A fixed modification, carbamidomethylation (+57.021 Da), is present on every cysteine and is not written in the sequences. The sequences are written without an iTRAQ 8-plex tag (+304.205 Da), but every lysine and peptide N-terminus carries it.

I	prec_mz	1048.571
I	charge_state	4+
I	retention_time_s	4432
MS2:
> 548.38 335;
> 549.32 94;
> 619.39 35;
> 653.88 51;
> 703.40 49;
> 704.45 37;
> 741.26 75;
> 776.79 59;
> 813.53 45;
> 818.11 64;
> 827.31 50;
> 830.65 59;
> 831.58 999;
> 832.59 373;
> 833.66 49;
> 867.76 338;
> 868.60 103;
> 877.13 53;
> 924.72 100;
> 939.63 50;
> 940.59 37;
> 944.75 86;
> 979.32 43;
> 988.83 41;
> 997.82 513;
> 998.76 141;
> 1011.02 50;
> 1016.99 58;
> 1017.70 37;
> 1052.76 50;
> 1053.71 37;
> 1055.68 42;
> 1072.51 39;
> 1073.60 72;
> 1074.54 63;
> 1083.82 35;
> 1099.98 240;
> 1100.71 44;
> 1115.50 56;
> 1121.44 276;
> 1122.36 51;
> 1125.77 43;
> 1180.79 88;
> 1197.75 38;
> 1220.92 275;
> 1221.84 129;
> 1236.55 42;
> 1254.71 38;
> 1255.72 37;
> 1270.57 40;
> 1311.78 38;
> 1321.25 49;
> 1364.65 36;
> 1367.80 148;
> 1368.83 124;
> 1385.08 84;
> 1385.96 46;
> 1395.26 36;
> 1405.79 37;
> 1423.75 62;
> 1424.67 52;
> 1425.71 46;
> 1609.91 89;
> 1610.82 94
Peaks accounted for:
y2: 548.38
y5: 831.58
y6: 944.75
y7: 1073.60
y18²⁺: 1099.98
y20²⁺: 1220.92
y24²⁺: 1385.08
b5: 939.63
b6: 1052.76
b7: 1180.79
b10: 1423.75
b16²⁺: 997.82
y5-H2O: 813.53
y7-H2O: 1055.68
b10-H2O: 1405.79
y2 13C: 549.32
y5 13C: 832.59
b5 13C: 940.59
b6 13C: 1053.71
b10 13C: 1424.67
Likeliest peptide: M(+15.99)LQM(+15.99)VLQGSVGATVNQGPLEVAQVFLAEIPADPK - strong, 90%
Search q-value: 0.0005

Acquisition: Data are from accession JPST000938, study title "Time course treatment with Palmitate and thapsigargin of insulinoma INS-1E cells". The sample under study is from Rattus rattus. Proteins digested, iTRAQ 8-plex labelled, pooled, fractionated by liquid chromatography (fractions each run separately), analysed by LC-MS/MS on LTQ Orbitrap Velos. Sample details: material: INS-1E insulinoma cells; strain: INS-1E. Peptides were produced with trypsin as the protease. Fragment spectra were generated by CID and measured on LTQ Orbitrap Velos. MS2 resolution: low (0.5 m/z tolerance).